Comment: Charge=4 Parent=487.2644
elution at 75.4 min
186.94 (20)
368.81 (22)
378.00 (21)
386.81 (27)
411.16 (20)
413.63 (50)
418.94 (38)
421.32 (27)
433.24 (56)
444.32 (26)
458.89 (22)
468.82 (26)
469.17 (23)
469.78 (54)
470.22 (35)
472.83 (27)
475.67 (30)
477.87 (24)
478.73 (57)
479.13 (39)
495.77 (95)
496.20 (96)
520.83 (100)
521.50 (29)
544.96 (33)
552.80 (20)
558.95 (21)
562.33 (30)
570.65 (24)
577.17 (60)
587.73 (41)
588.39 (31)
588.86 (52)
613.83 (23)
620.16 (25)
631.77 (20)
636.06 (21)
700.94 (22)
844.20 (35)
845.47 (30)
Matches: no reliable match
Neutral mass: 1945.028 Da

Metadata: Material from Escherichia coli was analysed. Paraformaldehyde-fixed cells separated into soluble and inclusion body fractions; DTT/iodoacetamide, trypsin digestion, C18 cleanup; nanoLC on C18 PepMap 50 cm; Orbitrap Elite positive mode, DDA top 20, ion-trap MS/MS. Sample details: material: cells. The peptides result from digestion with trypsin. MS/MS acquired on LTQ Orbitrap Elite. Fragment m/z values are accurate only to about 0.5.